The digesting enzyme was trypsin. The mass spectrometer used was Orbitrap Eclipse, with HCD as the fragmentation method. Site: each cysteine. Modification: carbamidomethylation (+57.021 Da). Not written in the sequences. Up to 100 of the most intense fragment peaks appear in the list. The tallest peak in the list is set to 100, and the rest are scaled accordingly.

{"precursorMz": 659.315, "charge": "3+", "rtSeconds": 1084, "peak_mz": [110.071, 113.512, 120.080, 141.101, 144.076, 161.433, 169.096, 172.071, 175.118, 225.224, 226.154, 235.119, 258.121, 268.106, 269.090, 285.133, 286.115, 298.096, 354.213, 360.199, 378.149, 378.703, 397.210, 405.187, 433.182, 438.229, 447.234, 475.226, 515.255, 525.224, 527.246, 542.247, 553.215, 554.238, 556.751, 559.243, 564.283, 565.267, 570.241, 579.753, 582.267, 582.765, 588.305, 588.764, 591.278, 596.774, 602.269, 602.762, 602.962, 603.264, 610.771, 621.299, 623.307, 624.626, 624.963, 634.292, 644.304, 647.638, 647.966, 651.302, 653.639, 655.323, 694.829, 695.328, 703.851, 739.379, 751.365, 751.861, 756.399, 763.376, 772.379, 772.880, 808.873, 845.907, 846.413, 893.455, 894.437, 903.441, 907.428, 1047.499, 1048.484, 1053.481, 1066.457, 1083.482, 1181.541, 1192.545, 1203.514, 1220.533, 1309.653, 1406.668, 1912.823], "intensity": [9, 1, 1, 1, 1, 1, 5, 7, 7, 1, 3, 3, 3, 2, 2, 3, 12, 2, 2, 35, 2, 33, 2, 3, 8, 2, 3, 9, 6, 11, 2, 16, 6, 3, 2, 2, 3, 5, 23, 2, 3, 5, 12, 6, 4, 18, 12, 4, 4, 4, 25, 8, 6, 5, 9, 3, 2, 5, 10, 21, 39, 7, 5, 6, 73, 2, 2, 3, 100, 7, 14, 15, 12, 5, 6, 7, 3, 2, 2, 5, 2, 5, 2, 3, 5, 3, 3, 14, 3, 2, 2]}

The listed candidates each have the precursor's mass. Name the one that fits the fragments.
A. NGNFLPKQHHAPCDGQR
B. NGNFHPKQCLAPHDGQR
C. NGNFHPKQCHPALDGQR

Select C (NGNFHPKQCHPALDGQR). The matched b and y ions number 11 for A, 24 for B and 27 for C.

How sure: firm
Annotation: y7 756.399; y12²⁺ 703.851; prec-NH3³⁺ 653.639; y3 360.199; y7²⁺ 378.703; b10²⁺ 610.771; b5 570.241; int. PKQCH 651.302; b9²⁺ 542.247; y13²⁺ iso1 772.880; y13²⁺ 772.379; b10 1220.533; y5 588.305; b3 286.115; b14²⁺ 808.873; y4 475.226; imm(H) 110.071; y16³⁺ 621.299; b4 433.182; y8 893.455; b2 172.071; y11²⁺ 655.323; y13-H2O²⁺ 763.376; y1 175.118; b5-NH3 553.215; y12-NH3²⁺ 695.328; y14²⁺ iso1 846.413; int. PA 169.096; y10 1181.541; y10-NH3²⁺ 582.765; y9 1053.481; y14²⁺ 845.907; y10²⁺ 591.278; b9 1083.482; y10-H2O²⁺ 582.267; y8²⁺ 447.234; y11 1309.653; int. FH 285.133; b10-NH3 1203.514; a3 258.121; b13²⁺ iso1 751.861; a10 1192.545; int. HP 235.119; a4 405.187; int. PK 226.154; y7-NH3 739.379; int. PALD 397.210; b9-NH3 1066.457; b13²⁺ 751.365; y9²⁺ 527.246; b3-NH3 269.090; int. CH 298.096; b3-H2O 268.106; y8-H2O²⁺ 438.229; int. PKQ 354.213; a2 144.076; int. PA-CO 141.101; imm(F) 120.080